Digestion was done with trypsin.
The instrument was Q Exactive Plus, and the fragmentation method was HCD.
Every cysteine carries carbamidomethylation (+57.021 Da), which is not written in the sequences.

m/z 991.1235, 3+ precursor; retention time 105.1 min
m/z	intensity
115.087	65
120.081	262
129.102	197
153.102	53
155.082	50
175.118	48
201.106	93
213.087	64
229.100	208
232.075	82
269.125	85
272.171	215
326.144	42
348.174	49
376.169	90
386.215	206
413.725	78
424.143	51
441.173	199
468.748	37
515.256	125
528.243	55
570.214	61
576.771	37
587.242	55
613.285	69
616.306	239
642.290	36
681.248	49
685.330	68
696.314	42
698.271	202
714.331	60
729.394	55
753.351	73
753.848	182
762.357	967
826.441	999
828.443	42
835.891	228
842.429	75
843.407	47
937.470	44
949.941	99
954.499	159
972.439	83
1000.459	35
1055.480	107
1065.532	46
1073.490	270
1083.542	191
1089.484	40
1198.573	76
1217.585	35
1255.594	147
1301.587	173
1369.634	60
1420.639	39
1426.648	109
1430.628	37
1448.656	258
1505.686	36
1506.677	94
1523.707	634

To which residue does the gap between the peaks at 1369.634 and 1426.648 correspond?
The gap comes to 57.014. The residue that fits is glycine (G), residue mass 57.021.

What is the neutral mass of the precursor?
Multiplying (m/z − 1.00728) by 3 gives a neutral mass of 2970.349 Da.

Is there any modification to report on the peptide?
Modifications to report: none.

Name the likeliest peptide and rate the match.
ACKPDLSAETPMFPGNGDEQPLTENPR (almost certain, 99%)

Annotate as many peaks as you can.
175.12,y1
272.17,y2
386.22,y3
515.26,y4
616.31,y5
729.39,y6
826.44,y7
413.73,y7²⁺
954.50,y8
1083.54,y9
1198.57,y10
1255.59,y11
1369.63,y12
1426.65,y13
1523.71,y14
762.36,y14²⁺
835.89,y15²⁺
949.94,y17²⁺
1000.46,y18²⁺
232.08,b2
685.33,b6
843.41,b8
972.44,b9
1073.49,b10
1301.59,b12
1448.66,b13
937.47,y8-NH3
468.75,y8-H2O²⁺
1065.53,y9-H2O
1505.69,y14-H2O
1506.68,y14-NH3
753.35,y14-H2O²⁺
753.85,y14-NH3²⁺
1055.48,b10-H2O
528.24,b10-H2O²⁺
576.77,b11-H2O²⁺
642.29,b12-H2O²⁺
1430.63,b13-H2O
155.08,int PG
201.11,int PM-CO
213.09,int PD
229.10,int PM
269.13,int PGN
326.14,int PGNG
376.17,int PMF
441.17,int PGNGD
570.21,int PGNGDE
613.29,int PDLSAE
120.08,imm F

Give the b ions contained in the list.
b2, b6, b8, b9, b10, b12 and b13.